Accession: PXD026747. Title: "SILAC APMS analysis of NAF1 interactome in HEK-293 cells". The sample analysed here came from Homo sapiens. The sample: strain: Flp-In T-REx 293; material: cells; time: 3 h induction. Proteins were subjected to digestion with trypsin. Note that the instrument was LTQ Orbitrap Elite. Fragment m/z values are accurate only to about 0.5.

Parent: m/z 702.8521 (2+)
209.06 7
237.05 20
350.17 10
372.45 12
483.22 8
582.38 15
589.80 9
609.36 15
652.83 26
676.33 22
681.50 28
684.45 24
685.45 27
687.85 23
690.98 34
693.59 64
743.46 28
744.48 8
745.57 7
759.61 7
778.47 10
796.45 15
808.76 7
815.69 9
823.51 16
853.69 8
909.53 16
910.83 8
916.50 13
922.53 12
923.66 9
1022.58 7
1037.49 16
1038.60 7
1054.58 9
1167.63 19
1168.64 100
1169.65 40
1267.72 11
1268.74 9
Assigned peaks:
350.17  b3-H2O
483.22  b4
582.38  b5
609.36  y5
681.50  b6
693.59  p-H2O++
778.47  b7-H2O
796.45  b7
823.51  y7
922.53  y8
923.66  y8 isotope
1037.49  y9 or b9-NH3
1054.58  b9
1167.63  b10
1168.64  y10
1169.65  y10 isotope
1267.72  y11
1268.74  y11 isotope
Hits:
* HVMDVVDEELSK(+4) | confident, 99%
PTMs: a SILAC label on K12; Calculated monoisotopic mass: 1403.6904 Da; Precursor error: -0.6 ppm; Explained intensity: 55%; Organism: Homo sapiens